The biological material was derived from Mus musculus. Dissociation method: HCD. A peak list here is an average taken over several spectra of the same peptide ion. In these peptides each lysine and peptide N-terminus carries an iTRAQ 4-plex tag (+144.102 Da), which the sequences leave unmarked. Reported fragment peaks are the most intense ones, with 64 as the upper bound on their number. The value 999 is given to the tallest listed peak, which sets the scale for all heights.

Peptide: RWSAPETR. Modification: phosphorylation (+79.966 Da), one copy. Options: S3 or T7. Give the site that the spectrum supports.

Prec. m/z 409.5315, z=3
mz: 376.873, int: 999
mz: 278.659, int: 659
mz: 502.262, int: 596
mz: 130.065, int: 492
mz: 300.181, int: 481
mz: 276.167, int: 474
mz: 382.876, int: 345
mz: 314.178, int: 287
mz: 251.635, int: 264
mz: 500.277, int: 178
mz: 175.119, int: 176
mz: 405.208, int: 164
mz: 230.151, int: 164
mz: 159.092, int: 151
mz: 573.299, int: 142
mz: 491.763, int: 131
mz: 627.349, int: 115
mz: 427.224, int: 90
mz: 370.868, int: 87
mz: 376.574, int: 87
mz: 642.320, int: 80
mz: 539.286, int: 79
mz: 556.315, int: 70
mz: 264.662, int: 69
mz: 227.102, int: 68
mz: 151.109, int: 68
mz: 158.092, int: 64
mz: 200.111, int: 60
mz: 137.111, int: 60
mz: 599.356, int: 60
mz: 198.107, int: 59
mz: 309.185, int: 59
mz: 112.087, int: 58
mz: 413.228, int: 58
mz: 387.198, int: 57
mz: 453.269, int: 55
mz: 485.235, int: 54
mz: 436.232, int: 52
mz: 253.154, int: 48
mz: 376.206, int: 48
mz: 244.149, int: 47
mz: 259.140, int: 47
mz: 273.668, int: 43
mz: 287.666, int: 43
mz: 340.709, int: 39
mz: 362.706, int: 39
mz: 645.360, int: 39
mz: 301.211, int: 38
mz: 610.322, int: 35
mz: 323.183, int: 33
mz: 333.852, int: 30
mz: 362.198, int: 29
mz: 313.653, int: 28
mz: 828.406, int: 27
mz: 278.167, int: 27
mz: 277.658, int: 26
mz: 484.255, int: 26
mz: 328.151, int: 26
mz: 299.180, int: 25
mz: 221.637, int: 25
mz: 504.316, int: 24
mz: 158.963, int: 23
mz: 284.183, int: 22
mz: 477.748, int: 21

S3 is the site: RWS(ph)APETR. A modification at S3 accounts for y4++ at 251.635, y2 at 276.167 and y4 at 502.262, whereas one at T7 does not.

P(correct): 0.99
Fragment annotation:
112.09  immonium R-NH3
151.11  b1++
158.09  y1-NH3
159.09  immonium W
175.12  y1
227.10  PE internal
244.15  b2++
251.64  y4++
259.14  y2-NH3
276.17  y2
278.66  b3-H3PO4++
301.21  b1
314.18  b4-H3PO4++
328.15  PET internal
362.71  b5-H3PO4++
376.87  precursor-H3PO4+++
387.20  y3-H2O
405.21  y3
427.22  b6-H3PO4++
477.75  b7-H3PO4++
484.26  y4-H2O
485.24  y4-NH3
502.26  y4
556.32  b3-H3PO4
573.30  y5
627.35  b4-H3PO4
642.32  y6-H3PO4
828.41  y7-H3PO4